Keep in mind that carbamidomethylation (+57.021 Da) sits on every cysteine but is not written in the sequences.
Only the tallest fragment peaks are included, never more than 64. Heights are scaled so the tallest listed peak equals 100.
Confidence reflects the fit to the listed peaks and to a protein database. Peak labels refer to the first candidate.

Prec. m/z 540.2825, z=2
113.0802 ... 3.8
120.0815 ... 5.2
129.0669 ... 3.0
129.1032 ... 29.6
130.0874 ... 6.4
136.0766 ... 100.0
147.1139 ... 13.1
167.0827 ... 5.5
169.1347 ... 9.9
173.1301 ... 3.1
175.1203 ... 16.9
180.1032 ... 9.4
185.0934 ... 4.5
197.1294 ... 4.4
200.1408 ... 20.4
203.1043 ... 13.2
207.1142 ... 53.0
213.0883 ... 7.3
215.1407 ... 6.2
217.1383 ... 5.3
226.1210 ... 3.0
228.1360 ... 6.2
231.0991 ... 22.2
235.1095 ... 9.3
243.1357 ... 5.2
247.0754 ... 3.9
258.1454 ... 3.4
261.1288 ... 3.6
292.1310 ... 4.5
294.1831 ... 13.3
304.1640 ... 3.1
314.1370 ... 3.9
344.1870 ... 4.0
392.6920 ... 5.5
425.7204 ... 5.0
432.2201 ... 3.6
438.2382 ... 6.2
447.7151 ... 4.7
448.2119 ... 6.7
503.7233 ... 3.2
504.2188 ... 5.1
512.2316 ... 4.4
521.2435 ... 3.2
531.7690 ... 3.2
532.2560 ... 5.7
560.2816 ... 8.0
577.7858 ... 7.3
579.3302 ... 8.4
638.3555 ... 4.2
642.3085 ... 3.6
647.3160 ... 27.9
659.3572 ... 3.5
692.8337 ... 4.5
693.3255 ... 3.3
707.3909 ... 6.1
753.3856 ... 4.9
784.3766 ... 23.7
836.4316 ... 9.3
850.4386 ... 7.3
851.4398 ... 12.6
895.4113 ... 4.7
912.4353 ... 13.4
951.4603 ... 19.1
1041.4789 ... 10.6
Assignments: 175.1203 is y1, 579.3302 is y5, 707.3909 is y6, 836.4316 is y7, 951.4603 is y8, 226.1210 is b2-H2O, 531.7690 is precursor-NH3(2+), 120.0815 is immonium F
Peptide candidates:
- KDEQGFISR	strong
Elemental formula: C46H74N14O16; Explained intensity: 11%; Cleavages seen: 5 of 8; Neutral mass: 1078.550 Da; Stretches of unproven order: G5-S8
Apparently also in the isolation window: AYTELEQHSQQER (3+, m/z 540.25): 235.1095 is b2, 304.1640 is y2, 432.2201 is y3, 560.2816 is y4, 647.3160 is y5, 784.3766 is y6, 912.4353 is y7, 1041.4789 is y8

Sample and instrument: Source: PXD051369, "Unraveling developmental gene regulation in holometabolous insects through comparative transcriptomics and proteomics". The sample comes from Bombyx mori. Sample conditions: material: whole animal; time: egg, freshly laid (white); stage: egg. Digest: trypsin. Fragmentation was carried out by HCD, with Orbitrap Exploris 480 as the instrument.